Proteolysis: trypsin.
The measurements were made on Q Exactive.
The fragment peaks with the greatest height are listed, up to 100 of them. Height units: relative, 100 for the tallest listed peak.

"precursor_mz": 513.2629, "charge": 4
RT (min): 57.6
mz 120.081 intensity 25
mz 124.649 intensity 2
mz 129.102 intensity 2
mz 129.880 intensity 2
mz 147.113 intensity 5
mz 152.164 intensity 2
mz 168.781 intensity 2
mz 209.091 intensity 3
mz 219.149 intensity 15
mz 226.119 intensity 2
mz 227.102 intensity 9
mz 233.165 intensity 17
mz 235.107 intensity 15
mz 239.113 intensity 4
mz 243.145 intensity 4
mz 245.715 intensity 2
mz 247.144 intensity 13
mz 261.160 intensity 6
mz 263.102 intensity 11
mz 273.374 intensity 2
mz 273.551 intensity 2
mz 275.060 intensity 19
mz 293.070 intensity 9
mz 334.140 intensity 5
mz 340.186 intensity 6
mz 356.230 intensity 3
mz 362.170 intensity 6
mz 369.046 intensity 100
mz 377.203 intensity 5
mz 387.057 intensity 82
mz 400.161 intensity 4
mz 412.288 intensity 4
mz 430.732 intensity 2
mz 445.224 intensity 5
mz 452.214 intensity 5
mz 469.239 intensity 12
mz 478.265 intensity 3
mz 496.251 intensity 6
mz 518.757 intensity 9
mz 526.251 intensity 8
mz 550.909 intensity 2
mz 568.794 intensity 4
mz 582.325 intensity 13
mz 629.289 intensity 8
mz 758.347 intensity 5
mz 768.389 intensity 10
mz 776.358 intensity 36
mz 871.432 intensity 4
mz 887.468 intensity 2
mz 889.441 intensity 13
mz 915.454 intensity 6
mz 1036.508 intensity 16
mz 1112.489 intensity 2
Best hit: NKPELADFVFIFDHTEK
Probability: 0.99
Could also be: none in contention
Mods: none
Theoretical neutral mass: 2049.0207 Da
Share of listed intensity explained: 40%
Order taken from the database: N1-K2, P3-E4, A6-D7, D13-H14, T15-E16
Peak labels: [(147.113, "y(1)"), (377.203, "y(3)"), (629.289, "y(5)"), (776.358, "y(6)"), (889.441, "y(7)"), (445.224, "y(7)^2+"), (1036.508, "y(8)"), (518.757, "y(8)^2+"), (243.145, "b(2)"), (469.239, "b(4)"), (582.325, "b(5)"), (768.389, "b(7)"), (915.454, "b(8)"), (129.102, "y(1)-H2O"), (496.251, "y(4)-H2O"), (758.347, "y(6)-H2O"), (871.432, "y(7)-H2O"), (226.119, "b(2)-NH3"), (452.214, "b(4)-NH3"), (887.468, "a(8)"), (334.140, "ADF internal"), (340.186, "PEL internal"), (362.170, "DFV internal"), (400.161, "FDH internal"), (526.251, "PELAD internal"), (120.081, "F immonium")]